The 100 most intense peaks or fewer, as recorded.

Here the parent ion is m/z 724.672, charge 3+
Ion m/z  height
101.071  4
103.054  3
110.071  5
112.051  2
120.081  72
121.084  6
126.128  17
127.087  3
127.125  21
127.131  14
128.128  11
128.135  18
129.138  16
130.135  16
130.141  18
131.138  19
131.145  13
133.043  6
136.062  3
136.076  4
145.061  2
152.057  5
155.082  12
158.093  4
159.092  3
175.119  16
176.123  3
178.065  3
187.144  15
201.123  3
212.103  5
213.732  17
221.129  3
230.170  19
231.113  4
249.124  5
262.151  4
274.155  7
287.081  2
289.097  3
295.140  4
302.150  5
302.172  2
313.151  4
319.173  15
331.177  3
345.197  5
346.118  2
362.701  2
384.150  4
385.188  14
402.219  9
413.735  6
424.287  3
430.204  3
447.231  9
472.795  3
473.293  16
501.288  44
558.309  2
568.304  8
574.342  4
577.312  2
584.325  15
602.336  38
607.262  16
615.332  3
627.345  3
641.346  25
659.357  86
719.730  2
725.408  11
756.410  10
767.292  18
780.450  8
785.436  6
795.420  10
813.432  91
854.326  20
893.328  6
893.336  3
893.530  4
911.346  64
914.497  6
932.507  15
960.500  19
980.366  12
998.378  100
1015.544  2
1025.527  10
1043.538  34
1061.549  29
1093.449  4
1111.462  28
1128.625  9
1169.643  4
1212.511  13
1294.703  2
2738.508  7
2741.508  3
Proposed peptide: (+229.16)-DGVTGPGFTLSGSC(+57.02)C(+57.02)QGSR (99%)
Chemical formula: C85[13C]4H143N26[15N]O32S2 | Calculated monoisotopic mass: 2170.9938 Da | Cleavages seen: 18 of 18 | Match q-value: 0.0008 | Protein match: Ly6/PLAUR domain-containing protein 3 (LYPD3, O95274) | Position in protein: 202-220 | Taxon: Homo sapiens | Observed mass: 2170.994 Da
Assignments: 101.071 immonium Q; 120.081 immonium F; 121.084 immonium F M+1; 126.128 reporter ion; 127.087 GP-CO internal; 127.125 reporter ion; 127.131 reporter ion; 128.128 reporter ion; 128.135 reporter ion; 129.138 reporter ion; 130.135 reporter ion; 130.141 reporter ion; 131.138 reporter ion; 131.145 reporter ion; 133.043 immonium C(cam); 145.061 SG internal; 155.082 GP internal; 158.093 y1-NH3; 175.119 y1; 176.123 y1 M+1; 201.123 VT internal; 212.103 GPG internal; 221.129 FT-CO internal; 230.170 tag ion; 231.113 FT-H2O internal; 249.124 FT internal; 262.151 y2; 289.097 C(+57.02)Q internal; 302.150 y3-NH3; 302.172 TLS internal; 313.151 TGPG internal; 319.173 y3; 345.197 b1; 346.118 C(+57.02)QG internal; 384.150 y6 2+; 402.219 b2; 430.204 y4-NH3; 447.231 y4; 473.293 a3; 501.288 b3; 574.342 a4; 584.325 b4-H2O; 602.336 b4; 607.262 y5; 641.346 b5-H2O; 659.357 b5; 756.410 b6; 767.292 y6; 785.436 a7; 795.420 b7-H2O; 813.432 b7; 854.326 y7; 893.336 y8-H2O; 911.346 y8; 932.507 a8; 960.500 b8; 980.366 y9-H2O; 998.378 y9; 1043.538 b9-H2O; 1061.549 b9; 1093.449 y10-H2O; 1111.462 y10; 1212.511 y11

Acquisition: Sample species: Homo sapiens. Digestion of the proteins employed trypsin. The mass spectrometer used for acquisition was Q Exactive HF-X. Fragment m/z values are singly charged equivalents where a charge could be assigned, and as recorded otherwise.